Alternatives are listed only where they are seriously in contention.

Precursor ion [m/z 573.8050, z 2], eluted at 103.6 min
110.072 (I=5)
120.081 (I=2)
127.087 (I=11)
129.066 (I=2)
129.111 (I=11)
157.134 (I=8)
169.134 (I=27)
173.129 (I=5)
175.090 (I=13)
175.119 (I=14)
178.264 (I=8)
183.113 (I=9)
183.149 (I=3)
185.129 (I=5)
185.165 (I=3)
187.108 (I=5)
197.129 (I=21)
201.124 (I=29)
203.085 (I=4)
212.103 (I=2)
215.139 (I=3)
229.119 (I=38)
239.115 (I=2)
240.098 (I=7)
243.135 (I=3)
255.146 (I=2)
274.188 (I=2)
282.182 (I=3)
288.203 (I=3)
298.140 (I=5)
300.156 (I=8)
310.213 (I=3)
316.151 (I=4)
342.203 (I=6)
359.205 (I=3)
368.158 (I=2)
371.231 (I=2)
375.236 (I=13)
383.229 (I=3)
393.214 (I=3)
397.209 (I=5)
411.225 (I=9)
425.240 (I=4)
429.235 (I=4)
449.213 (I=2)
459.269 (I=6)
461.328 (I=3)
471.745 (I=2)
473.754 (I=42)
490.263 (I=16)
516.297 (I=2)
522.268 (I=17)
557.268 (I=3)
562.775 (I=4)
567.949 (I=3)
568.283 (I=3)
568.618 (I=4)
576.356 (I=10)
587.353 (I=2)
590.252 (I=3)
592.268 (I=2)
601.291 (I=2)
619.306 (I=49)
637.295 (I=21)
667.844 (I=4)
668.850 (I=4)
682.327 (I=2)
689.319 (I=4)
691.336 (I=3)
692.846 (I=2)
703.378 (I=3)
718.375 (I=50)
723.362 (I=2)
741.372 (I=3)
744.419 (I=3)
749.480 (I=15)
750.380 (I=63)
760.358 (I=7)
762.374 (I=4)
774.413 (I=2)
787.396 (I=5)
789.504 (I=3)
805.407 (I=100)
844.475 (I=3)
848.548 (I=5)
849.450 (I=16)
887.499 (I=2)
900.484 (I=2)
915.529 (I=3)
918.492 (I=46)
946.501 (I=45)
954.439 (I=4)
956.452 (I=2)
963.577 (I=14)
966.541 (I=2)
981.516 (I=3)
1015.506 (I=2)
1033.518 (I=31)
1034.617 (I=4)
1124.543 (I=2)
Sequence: LDLSVEDTVR
Confidence in the match: 0.99
Other candidates: none
Modifications: none; Formula: C48H83N13O19; Precursor mass error: +2.3 ppm; Share of listed intensity explained: 44%; Cleavages seen: 9 of 9; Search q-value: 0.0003; Protein: DNA-directed RNA polymerase subunit beta (rpoB, Q2K9M4); Location: 419-428; Precursor neutral mass: 1145.595 Da; Residues whose order the peaks leave open: none
Fragment ions: 175.119: y1 | 187.108: internal-SV | 201.124: a2 | 229.119: b2 | 274.188: y2 | 298.140: internal-DLS-H2O | 316.151: internal-DLS | 342.203: b3 | 375.236: y3 | 411.225: b4-H2O | 429.235: b4 | 490.263: y4 | 601.291: y5-H2O | 619.306: y5 | 718.375: y6 | 787.396: y7-H2O | 805.407: y7 | 900.484: y8-H2O | 918.492: y8 | 1015.506: y9-H2O | 1033.518: y9
Probably mixed in: QQEPLGLGHAVWC[Carbamidomethyl]AR/3 at m/z 574.62, with 592.268: y4 | 691.336: y5 | 762.374: y6 | 956.452: y8

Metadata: Organism of origin: Rhizobium etli CFN 42. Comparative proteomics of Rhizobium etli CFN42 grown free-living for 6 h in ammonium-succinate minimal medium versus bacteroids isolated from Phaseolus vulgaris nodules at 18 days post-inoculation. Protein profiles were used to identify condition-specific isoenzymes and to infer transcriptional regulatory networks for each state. Sample conditions: strain: CFN42; material: free-living cells; setting: free-living culture; time: 6 h growth; medium: minimal medium with ammonium chloride and succinate. Digestion: trypsin. Data were collected with HCD fragmentation on LTQ.